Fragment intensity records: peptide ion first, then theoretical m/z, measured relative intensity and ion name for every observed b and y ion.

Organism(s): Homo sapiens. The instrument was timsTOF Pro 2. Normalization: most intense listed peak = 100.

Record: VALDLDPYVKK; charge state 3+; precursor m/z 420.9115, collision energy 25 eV
275.208 62 y2
374.276 36 y3
537.340 40 y4
627.335 41 b6
634.392 95 y5
749.419 49 y6
862.503 75 y7
977.530 100 y8

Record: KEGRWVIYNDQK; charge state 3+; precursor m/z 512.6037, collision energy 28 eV
258.145 32 b2
275.171 67 y2
378.711 59 b6^2
390.198 26 y3
435.253 29 b7^2
504.241 27 y4
611.322 25 y9^2
631.320 98 b10^2
639.833 100 y10^2
667.305 34 y5
695.349 32 b11^2
704.354 59 y11^2
756.415 31 b6
780.389 41 y6
869.499 38 b7
879.457 22 y7
1032.562 16 b8
1261.632 29 b10

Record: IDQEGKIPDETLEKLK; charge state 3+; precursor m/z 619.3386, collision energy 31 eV
366.237 33 y6^2
430.758 34 y7^2
486.219 31 b4
488.271 46 y8^2
536.798 62 y9^2
593.340 40 y10^2
630.419 33 y5
670.341 35 b12^2
671.336 20 b6
685.898 35 y12^2
731.466 53 y6
750.419 51 y13^2
784.420 25 b7
798.909 33 b14^2
814.449 45 y14^2
860.509 20 y7
871.962 100 y15^2
975.536 15 y8
996.500 17 b9
1072.589 49 y9
1125.542 34 b10
1185.672 20 y10
1370.789 8 y12

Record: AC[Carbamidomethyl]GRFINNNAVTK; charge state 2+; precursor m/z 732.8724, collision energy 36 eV
445.198 100 b4
592.266 64 b5
705.350 9 b6
819.393 59 b7
933.436 50 b8
1118.516 9 b10
1217.584 91 b11

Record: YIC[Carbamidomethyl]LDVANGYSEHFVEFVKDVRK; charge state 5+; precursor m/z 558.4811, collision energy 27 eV
277.155 71 b2
402.282 83 y3
437.185 37 b3
446.274 73 y7^2
550.269 61 b4
665.296 46 b5
764.365 55 b6
766.915 44 y12^2
810.431 73 y13^2
835.402 30 b7
891.962 100 y14^2
920.473 44 y15^2
1020.584 57 y8

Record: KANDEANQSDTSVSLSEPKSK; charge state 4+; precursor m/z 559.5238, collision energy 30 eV
234.145 63 y2
315.148 50 b6^2
429.209 64 b4
438.245 64 y8^2
459.293 59 y4
479.715 63 b9^2
487.779 73 y9^2
531.295 78 y10^2
558.252 89 b5
581.819 42 y11^2
629.289 73 b6
631.268 33 b12^2
639.333 99 y12^2
675.367 100 y6
682.849 41 y13^2
743.332 45 b7
746.878 50 y14^2
788.451 45 y7
871.390 39 b8
875.483 62 y8
974.552 28 y9
1061.584 63 y10

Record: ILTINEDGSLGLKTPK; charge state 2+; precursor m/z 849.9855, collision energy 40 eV
345.213 100 y3
441.307 97 b4
643.414 91 y6
684.393 73 b6
856.441 19 b8
900.551 40 y9
1015.578 56 y10
1226.663 59 b12
1258.664 48 y12
1371.748 81 y13
1455.805 66 b14

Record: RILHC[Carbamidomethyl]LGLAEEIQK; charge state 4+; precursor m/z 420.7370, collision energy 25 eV
270.192 53 b2
275.171 39 y2
340.687 47 b5^2
383.277 39 b3
388.255 45 y3
425.739 100 b7^2
482.281 30 b8^2
517.298 28 y4
517.800 44 b9^2
520.335 42 b4
582.321 38 b10^2
646.341 38 y5
850.472 40 b7
1034.593 18 b9

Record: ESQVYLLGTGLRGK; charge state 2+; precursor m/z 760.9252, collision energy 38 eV
444.209 100 b4
530.341 40 y5
607.272 31 b5
688.410 31 y7
720.356 36 b6
801.494 42 y8
833.440 30 b7
914.578 27 y9
1048.531 11 b10
1077.641 32 y10
1304.769 20 y12

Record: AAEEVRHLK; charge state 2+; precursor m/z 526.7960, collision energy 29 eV
397.256 19 y3
401.167 100 b4
553.357 8 y4
652.425 80 y5
656.336 72 b6
781.468 88 y6
793.395 93 b7
906.479 64 b8
910.510 89 y7
981.548 43 y8

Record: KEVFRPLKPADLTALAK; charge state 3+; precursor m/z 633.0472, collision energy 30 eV
499.811 53 b8^2
616.403 45 y6
820.498 63 y15^2
876.014 100 b16^2
885.020 64 y16^2
899.520 82 y9
998.615 29 b8

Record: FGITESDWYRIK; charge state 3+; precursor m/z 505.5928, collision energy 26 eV
416.298 39 y3
419.229 32 b4
484.253 100 y7^2
548.775 49 y8^2
579.361 27 y4
599.299 55 y9^2
655.841 56 y10^2
684.351 52 y11^2
684.833 100 b11^2
765.441 35 y5
880.468 36 y6
967.500 33 y7
1096.542 43 y8
1197.590 25 y9